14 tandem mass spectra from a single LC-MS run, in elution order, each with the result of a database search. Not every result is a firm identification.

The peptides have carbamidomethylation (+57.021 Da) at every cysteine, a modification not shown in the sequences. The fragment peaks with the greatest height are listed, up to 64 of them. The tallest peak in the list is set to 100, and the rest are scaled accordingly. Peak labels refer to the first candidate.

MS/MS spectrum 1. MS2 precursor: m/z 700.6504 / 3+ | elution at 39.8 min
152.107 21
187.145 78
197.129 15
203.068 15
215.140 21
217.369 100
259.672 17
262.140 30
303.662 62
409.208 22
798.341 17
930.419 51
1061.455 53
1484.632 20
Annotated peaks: 262.140 y2+ +DK; 409.208 y3+ +F; 930.419 y7+; 1061.455 y8+ +M; 1484.632 y12+; 215.140 b2+ +LT; 798.341 y13-NH3++; 197.129 b2-H2O+; 187.145 a2+; 203.068 internal-SD
Proposed peptide: LTSDAQTGHQMTYQEFDK
Posterior probability: 90%

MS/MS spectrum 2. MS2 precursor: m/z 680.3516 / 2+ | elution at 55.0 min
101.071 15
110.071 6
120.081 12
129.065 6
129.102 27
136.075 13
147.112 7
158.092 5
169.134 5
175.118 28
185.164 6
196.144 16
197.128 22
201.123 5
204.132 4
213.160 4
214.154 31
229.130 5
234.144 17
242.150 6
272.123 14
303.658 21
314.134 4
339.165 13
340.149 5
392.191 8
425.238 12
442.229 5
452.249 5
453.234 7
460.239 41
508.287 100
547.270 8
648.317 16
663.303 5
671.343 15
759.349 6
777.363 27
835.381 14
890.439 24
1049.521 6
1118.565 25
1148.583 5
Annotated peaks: 147.112 y1+ +K; 234.144 y2+ +S; 460.239 y4+ +PE; 547.270 y5+ +S; 648.317 y6+ +T; 777.363 y7+ +E; 890.439 y8+ +L; 1118.565 y10+ +DL; 242.150 b2+ +QI; 129.102 y1-H2O+; 442.229 y4-H2O+; 759.349 y7-H2O+; 339.165 b3-H2O+; 340.149 b3-NH3+; 452.249 b4-H2O+; 453.234 b4-NH3+; 101.071 a1+; 214.154 a2+; 671.343 parent-H2O++; 314.134 internal-SPE
Proposed peptide: QIDLLETSPESK
Posterior probability: 99%

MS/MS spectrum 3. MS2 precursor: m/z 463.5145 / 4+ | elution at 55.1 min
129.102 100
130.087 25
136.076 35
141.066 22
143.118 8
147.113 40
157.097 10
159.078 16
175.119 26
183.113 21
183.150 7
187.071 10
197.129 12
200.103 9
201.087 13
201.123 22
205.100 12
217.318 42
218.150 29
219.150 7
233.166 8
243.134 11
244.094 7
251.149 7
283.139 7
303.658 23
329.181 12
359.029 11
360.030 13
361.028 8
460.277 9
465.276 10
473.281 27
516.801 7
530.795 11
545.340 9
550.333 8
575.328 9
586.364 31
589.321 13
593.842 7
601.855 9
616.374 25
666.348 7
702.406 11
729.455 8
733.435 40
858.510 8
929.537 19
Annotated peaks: 147.113 y1+ +K; 218.150 y2+ +A; 460.277 y4+ +LE; 589.321 y5+ +E; 702.406 y6+ +L; 200.103 b2+ +AQ; 575.328 b10++; 129.102 y1-H2O+; 130.087 y1-NH3+; 201.123 y2-NH3+; 329.181 y3-H2O+; 136.076 imm Y
Proposed peptide: AQLHTYKPPLLELEAK
Posterior probability: 90%
Another precursor seems to contribute: GEGLGNKFLANIR [z=3] - 175.119 y1+; 187.071 b2+; 244.094 b3+; 473.281 y4+; 586.364 y5+; 733.435 y6+

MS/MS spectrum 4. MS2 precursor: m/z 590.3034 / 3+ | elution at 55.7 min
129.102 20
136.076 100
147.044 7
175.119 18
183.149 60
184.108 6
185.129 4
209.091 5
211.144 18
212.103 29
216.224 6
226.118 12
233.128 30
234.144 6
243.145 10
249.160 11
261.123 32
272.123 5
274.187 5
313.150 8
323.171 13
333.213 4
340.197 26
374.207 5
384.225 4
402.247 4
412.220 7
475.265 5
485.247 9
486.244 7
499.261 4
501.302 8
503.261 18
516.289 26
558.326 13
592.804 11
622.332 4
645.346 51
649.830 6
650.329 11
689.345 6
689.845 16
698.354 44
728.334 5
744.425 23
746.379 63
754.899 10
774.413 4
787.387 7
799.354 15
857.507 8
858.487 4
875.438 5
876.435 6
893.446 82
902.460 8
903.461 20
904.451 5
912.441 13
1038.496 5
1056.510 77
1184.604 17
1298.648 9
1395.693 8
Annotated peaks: 175.119 y1+ +R; 274.187 y2+ +V; 402.247 y3+ +Q; 516.289 y4+ +N; 323.171 y5++ +E; 746.379 y6+ +T; 893.446 y7+ +F; 1056.510 y8+ +Y; 1184.604 y9+ +K; 592.804 y9++; 1298.648 y10+ +N; 649.830 y10++; 1395.693 y11+ +P; 698.354 y11++; 754.899 y12++ +L; 261.123 b2+ +YP; 374.207 b3+ +L; 499.261 y4-NH3+; 875.438 y7-H2O+; 1038.496 y8-H2O+; 689.345 y11-H2O++; 689.845 y11-NH3++; 503.261 b8-H2O++; 233.128 a2+; 183.149 internal-PL-CO; 184.108 internal-PN-CO; 211.144 internal-PL; 212.103 internal-PN; 243.145 internal-NK; 340.197 internal-PNK; 650.329 internal-PNKYF; 136.076 imm Y
Proposed peptide: YPLPNKYFTENQVR
Posterior probability: 99%

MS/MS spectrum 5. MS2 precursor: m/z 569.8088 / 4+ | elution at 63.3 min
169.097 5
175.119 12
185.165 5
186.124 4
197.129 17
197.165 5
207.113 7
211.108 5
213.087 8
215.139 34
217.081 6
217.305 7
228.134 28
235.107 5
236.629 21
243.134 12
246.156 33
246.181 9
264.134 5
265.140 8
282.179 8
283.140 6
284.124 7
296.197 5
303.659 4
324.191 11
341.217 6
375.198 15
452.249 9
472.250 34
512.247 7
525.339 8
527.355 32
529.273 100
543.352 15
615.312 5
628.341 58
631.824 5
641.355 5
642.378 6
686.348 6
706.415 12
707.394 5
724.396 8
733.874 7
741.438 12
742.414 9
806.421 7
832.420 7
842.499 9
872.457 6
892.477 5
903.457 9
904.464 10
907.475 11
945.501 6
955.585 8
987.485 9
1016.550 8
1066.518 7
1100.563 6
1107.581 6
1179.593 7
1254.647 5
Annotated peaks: 175.119 y1+ +R; 246.156 y2+ +A; 375.198 y3+ +E; 472.250 y4+ +P; 236.629 y4++; 529.273 y5+ +G; 265.140 y5++; 628.341 y6+ +V; 872.457 y8+ +MI; 987.485 y9+ +D; 243.134 b2+ +EI; 512.247 y5-NH3+; 724.396 y7-NH3+; 324.191 b3-H2O+; 452.249 b4-H2O+; 615.312 b5-H2O+; 686.348 b6-H2O+; 215.139 a2+; 207.113 internal-YA-CO; 217.081 internal-TD; 228.134 internal-VQ; 235.107 internal-YA; 284.124 internal-GPE; 341.217 internal-IVQ
Proposed peptide: EIVQYATDKKIDMIVGPEAR
Posterior probability: 90%
Another precursor seems to contribute: KLQVGDTAPDFSLTDTDLSKK [z=4] - 806.421 y7+; 907.475 y8+; 1107.581 y10+; 1254.647 y11+

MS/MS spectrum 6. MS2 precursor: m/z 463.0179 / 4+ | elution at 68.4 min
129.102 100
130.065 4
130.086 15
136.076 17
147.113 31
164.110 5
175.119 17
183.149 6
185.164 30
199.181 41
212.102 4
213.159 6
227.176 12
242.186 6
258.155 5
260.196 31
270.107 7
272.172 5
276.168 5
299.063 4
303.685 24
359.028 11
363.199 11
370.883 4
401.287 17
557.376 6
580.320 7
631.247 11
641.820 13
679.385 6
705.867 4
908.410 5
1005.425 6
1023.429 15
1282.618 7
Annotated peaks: 147.113 y1+ +K; 260.196 y2+ +I; 1282.618 y11+; 641.820 y11++; 705.867 y12++ +K; 227.176 b2+ +II; 129.102 y1-H2O+; 130.086 y1-NH3+; 242.186 y2-H2O+; 199.181 a2+; 270.107 internal-PGD
Proposed peptide: IIVIKPGDSFEFKDIK
Posterior probability: 90%

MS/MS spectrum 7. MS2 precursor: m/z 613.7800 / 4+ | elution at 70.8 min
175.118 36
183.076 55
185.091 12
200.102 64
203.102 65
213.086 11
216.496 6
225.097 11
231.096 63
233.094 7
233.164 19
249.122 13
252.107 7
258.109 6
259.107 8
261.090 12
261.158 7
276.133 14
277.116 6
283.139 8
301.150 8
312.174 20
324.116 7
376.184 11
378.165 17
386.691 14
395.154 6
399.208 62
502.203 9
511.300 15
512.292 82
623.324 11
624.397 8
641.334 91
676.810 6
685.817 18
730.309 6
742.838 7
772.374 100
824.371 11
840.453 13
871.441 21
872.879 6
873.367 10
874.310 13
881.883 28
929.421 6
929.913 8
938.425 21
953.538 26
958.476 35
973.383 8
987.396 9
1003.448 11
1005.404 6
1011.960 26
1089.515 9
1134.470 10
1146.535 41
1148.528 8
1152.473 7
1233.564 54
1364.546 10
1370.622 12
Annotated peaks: 175.118 y1+ +R; 312.174 y2+ +H; 399.208 y3+ +S; 512.292 y4+ +L; 641.334 y5+ +E; 772.374 y6+ +M; 386.691 y6++; 871.441 y7+ +V; 958.476 y8+ +S; 1089.515 y9+ +M; 1146.535 y10+ +G; 1233.564 y11+ +S; 1370.622 y12+ +H; 685.817 y12++; 742.838 y13++ +N; 824.371 y14++ +Y; 881.883 y15++ +D; 938.425 y16++ +L; 1011.960 y17++ +F; 200.102 b2+ +AQ; 301.150 b3+ +T; 623.324 y5-H2O+; 676.810 y12-H2O++; 872.879 y15-H2O++; 873.367 y15-NH3++; 929.421 y16-H2O++; 929.913 y16-NH3++; 1003.448 y17-NH3++; 183.076 b2-NH3+; 283.139 b3-H2O+; 203.102 internal-TE-CO; 213.086 internal-TE-H2O; 225.097 internal-HS; 231.096 internal-TE; 233.094 internal-ME-CO; 233.164 internal-FL-CO; 249.122 internal-EF-CO; 252.107 internal-NH; 259.107 internal-EF-H2O; 261.090 internal-ME; 261.158 internal-FL; 277.116 internal-EF; 376.184 internal-FLD; 378.165 internal-TEF; 502.203 internal-YNHS
Proposed peptide: AQTEFLDYNHSGMSVMELSHR
Posterior probability: 99%

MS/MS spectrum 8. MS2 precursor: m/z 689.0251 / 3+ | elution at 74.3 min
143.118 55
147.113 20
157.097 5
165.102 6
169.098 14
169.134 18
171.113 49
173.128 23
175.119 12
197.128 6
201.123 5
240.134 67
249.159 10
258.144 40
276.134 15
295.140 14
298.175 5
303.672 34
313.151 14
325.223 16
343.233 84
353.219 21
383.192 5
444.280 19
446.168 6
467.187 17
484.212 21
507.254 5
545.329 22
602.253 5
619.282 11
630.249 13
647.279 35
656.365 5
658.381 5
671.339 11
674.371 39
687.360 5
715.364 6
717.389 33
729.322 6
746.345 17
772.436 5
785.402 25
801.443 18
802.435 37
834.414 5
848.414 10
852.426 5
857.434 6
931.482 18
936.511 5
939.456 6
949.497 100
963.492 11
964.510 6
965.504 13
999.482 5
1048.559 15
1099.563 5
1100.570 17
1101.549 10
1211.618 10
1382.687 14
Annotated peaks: 147.113 y1+ +K; 343.233 y3+ +PV; 444.280 y4+ +T; 545.329 y5+ +T; 674.371 y6+ +E; 802.435 y7+ +Q; 949.497 y8+ +F; 1048.559 y9+ +V; 1211.618 y10+ +Y; 1382.687 y12+ +GN; 171.113 b2+ +AV; 258.144 b3+ +S; 325.223 y3-H2O+; 656.365 y6-H2O+; 785.402 y7-NH3+; 931.482 y8-H2O+; 939.456 y17-NH3++; 240.134 b3-H2O+; 353.219 b4-H2O+; 999.482 b10-H2O+; 143.118 a2+; 169.134 internal-PV-CO; 173.128 internal-SI-CO; 197.128 internal-PV; 201.123 internal-SI; 276.134 internal-FQ; 295.140 internal-PSQ-H2O; 298.175 internal-SIP; 313.151 internal-PSQ; 484.212 internal-PSQGN; 647.279 internal-PSQGNY
Proposed peptide: AVSIPSQGNYVFQETTPVK
Posterior probability: 99%

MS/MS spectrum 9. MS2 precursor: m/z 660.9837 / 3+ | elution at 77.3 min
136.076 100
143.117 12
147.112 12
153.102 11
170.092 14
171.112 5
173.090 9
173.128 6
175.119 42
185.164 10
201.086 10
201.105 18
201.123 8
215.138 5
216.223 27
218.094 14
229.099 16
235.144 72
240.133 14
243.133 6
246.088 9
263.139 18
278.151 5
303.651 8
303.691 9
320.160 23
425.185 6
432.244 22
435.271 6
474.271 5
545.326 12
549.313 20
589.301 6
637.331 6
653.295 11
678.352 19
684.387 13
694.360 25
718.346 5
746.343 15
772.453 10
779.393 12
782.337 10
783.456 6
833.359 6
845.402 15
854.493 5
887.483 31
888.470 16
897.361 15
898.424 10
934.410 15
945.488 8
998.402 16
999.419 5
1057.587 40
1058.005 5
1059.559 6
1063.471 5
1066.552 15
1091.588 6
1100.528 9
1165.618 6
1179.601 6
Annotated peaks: 147.112 y1+ +K; 278.151 y2+ +M; 425.185 y3+ +M[Oxidation]; 653.295 y5+ +DL; 782.337 y6+ +E; 897.361 y7+ +D; 998.402 y8+ +T; 684.387 b6+; 783.456 b7+ +V; 854.493 b8+ +A; 474.271 y4-CH4SO+; 589.301 y5-CH4SO+; 934.410 y8-CH4SO+; 240.133 b2-H2O+
Proposed peptide: EKLIEAVAETDEDLM[Oxidation]MK
Posterior probability: 85%
Alternatives: something unlisted (confidence 15%)
Another precursor seems to contribute: YVGLDGAVIGIDK [z=2] - 263.139 b2+; 320.160 b3+; 432.244 y4+; 545.326 y5+; 772.453 y8+; 888.470 b9+; 1057.587 y11+

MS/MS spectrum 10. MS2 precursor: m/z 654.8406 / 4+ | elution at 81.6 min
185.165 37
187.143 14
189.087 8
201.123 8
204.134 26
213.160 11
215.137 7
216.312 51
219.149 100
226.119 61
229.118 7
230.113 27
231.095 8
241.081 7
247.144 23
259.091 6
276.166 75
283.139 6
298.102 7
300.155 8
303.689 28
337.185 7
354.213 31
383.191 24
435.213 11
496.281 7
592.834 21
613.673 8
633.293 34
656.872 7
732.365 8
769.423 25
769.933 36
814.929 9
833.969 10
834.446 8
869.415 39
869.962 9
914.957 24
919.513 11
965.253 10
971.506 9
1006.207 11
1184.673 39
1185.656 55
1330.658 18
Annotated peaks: 276.166 y2+ +TR; 633.293 y5+ +NQD; 732.365 y6+ +V; 869.415 y7+ +H; 435.213 y7++; 1330.658 y11+; 814.929 y14++ +GIK; 914.957 y16++ +AE; 971.506 y17++ +I; 247.144 b2+ +FV; 219.149 a2+; 300.155 internal-EGL
Proposed peptide: FVEEGLIAEGIKTNFVHVNQDTR
Posterior probability: 90%

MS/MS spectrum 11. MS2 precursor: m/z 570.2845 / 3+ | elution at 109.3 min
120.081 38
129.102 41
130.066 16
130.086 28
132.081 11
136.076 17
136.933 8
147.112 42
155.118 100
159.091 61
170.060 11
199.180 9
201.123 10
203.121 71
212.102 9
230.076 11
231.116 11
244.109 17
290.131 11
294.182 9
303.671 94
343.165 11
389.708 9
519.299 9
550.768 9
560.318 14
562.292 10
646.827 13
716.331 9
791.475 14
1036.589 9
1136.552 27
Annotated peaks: 147.112 y1+ +K; 294.182 y2+ +F; 791.475 y6+; 1136.552 y9+ +DDD; 646.827 y11++ +GV; 231.116 b2+ +VM; 129.102 y1-H2O+; 130.086 y1-NH3+; 203.121 a2+; 244.109 internal-WG; 120.081 imm F; 159.091 imm W
Proposed peptide: VMWGVDDDIRDLFK
Posterior probability: 90%

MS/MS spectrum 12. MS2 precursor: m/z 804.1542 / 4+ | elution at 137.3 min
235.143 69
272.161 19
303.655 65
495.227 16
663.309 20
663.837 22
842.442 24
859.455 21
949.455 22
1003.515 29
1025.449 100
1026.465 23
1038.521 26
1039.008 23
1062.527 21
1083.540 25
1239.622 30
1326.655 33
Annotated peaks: 859.455 y7+; 1083.540 y9+ +SH; 1239.622 y11+ +GV; 1326.655 y12+ +S; 663.837 y12++; 842.442 y15++ +MIL; 1038.521 y19++; 1025.449 b9+; 663.309 b6-H2O+
Proposed peptide: DLHDTVSQELFASSMILSGVSHNLDQLEK
Posterior probability: 90%

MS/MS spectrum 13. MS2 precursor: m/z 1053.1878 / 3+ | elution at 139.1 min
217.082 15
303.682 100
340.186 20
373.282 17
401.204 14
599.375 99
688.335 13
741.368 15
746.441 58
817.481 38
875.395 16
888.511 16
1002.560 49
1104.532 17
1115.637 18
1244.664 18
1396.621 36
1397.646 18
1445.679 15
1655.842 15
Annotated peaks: 373.282 y3+ +LLK; 599.375 y5+ +PE; 746.441 y6+ +F; 817.481 y7+ +A; 888.511 y8+ +A; 1002.560 y9+ +N; 1115.637 y10+ +L; 401.204 b4+; 1104.532 b11+; 1396.621 b13+ +YE; 217.082 internal-DT; 340.186 internal-PEL
Proposed peptide: IADTPGFSSLDYEITSSEELNAAFPELLK
Posterior probability: 90%

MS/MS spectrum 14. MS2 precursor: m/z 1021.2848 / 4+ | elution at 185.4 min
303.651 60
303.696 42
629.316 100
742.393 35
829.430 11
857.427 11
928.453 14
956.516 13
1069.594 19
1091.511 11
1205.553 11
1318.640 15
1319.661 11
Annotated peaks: 629.316 y5+; 742.393 y6+ +I; 857.427 y7+ +D; 928.453 y8+ +A; 1091.511 y9+ +Y; 1205.553 y10+ +N; 1318.640 y11+ +L; 956.516 b9+; 1069.594 b10+ +I
Proposed peptide: GVQKPEFGLILGSGLGELAEEIENALVLNYADIPNWGR
Posterior probability: 60%
Alternatives: something unlisted (confidence 40%)

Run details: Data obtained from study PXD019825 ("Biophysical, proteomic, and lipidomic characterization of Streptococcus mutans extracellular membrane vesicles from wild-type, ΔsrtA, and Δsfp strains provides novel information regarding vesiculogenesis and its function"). Organism: Streptococcus mutans serotype C. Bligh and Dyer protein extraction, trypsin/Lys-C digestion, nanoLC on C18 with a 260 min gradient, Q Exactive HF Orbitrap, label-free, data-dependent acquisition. Sample conditions: material: cytoplasmic membrane; medium: Terleckyj defined medium; genotype: wild type. The proteins had been digested by trypsin. Instrument of acquisition: Q Exactive HF.